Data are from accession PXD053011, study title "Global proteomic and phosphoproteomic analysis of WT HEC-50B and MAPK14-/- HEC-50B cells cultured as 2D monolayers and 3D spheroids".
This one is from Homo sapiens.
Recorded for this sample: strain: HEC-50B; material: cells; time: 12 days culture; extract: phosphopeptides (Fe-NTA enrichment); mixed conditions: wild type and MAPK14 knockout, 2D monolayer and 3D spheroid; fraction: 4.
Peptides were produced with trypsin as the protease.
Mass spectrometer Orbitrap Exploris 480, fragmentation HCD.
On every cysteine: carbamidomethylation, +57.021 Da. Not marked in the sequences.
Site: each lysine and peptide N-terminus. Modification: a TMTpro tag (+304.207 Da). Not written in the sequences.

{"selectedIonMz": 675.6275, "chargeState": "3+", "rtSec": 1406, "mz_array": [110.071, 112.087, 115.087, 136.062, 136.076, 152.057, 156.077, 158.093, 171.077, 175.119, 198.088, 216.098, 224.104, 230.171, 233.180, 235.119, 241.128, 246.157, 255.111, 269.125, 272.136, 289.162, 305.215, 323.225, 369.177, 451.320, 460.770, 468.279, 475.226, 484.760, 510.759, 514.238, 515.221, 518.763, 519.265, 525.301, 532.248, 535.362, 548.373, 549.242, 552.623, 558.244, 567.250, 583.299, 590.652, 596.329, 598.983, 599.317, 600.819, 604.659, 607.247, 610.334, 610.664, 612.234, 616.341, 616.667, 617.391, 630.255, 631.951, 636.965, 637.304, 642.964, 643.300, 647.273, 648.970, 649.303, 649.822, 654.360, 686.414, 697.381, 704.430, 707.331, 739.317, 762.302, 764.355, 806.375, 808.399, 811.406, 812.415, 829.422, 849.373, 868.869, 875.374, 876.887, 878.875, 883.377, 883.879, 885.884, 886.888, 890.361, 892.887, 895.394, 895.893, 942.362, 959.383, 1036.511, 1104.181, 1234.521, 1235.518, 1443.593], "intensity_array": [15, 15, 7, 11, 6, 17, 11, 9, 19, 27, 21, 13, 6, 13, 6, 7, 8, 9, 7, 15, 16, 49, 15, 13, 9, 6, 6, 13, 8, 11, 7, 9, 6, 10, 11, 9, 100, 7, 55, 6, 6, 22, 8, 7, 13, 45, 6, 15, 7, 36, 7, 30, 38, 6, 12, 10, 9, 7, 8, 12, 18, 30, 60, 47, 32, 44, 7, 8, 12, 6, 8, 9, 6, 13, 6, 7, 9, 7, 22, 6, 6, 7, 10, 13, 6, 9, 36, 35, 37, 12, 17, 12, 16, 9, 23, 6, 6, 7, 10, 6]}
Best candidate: YGATDRS(+79.97)QDDGGENR (confidence 99%)
PTMs: phosphorylation on S7 | Calculated mass: 2023.8557 Da | Mass error: +2.4 ppm | Cleavages seen: 12 of 14 | Precursor neutral mass: 2023.861 Da
Matched peaks:
immonium R-NH3 112.087
immonium Y 136.076
y1-NH3 158.093
y1 175.119
y2-NH3 272.136
y2 289.162
cleaved tag 305.215
b1 468.279
y4 475.226
b6(2+) 484.760
y5-H2O 514.238
y5-NH3 515.221
b2 525.301
y5 532.248
y10-H3PO4(2+) 558.244
b8-H3PO4(2+) 583.299
prec-H3PO4(3+) 642.964
prec-H3PO4(3+) isotope 643.300
y6 647.273
b4 697.381
y7 762.302
b5 812.415
b14-H3PO4(2+) 876.887
y8 890.361
y9-H3PO4 959.383